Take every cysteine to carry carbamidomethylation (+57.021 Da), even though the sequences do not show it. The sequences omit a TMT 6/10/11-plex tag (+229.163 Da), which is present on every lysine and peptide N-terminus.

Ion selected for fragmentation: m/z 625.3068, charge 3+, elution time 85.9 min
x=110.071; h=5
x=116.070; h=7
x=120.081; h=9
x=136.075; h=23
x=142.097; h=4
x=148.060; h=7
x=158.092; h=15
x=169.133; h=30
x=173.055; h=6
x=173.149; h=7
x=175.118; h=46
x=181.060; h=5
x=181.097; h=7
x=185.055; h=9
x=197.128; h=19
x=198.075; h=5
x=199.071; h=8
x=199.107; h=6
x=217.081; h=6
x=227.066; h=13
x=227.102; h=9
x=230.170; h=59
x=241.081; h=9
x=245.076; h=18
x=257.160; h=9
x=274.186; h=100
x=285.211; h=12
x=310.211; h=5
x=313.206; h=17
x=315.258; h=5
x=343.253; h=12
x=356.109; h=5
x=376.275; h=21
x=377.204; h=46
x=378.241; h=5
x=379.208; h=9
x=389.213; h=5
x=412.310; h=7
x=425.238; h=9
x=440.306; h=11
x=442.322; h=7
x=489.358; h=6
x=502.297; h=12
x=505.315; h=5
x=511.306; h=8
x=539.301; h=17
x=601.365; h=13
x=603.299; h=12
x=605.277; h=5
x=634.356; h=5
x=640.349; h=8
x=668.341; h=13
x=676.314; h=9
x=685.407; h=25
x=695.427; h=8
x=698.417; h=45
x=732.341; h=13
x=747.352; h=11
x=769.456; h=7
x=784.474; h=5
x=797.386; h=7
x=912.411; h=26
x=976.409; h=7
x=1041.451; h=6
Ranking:
- M(+15.99)PEEEDEAPVLDVR (prob. 99%)
Mods: oxidation on M1; Formula: C76[13C]4H129N18[15N]O30S; Calculated mass: 1872.8978 Da; Precursor error: +0.4 ppm; Matched intensity: 53%; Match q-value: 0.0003; From protein: REST corepressor 1 (RCOR1, Q9UKL0); Position in protein: 467-480; Organism: Homo sapiens; Precursor neutral mass: 1872.899 Da
Assigned peaks: 175.118 [y1], 274.186 [y2], 389.213 [y3], 502.297 [y4], 601.365 [y5], 698.417 [y6], 769.456 [y7], 377.204 [b1], 603.299 [b3], 732.341 [b4], 976.409 [b6], 158.092 [y1-NH3], 257.160 [y2-NH3], 539.301 [b3-CH4SO], 668.341 [b4-CH4SO], 797.386 [b5-CH4SO], 912.411 [b6-CH4SO], 1041.451 [b7-CH4SO], 310.211 [PVL internal], 425.238 [PVLD internal], 230.170 [whole tag]

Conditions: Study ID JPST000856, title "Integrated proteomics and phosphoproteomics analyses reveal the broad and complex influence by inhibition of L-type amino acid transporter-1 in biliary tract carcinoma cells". Species: Homo sapiens. Recorded for this sample: strain: HuCCT1; material: biliary tract cancer cells; extract: whole proteome. Enzymatic digestion was performed using trypsin. The instrument in this experiment was Q Exactive.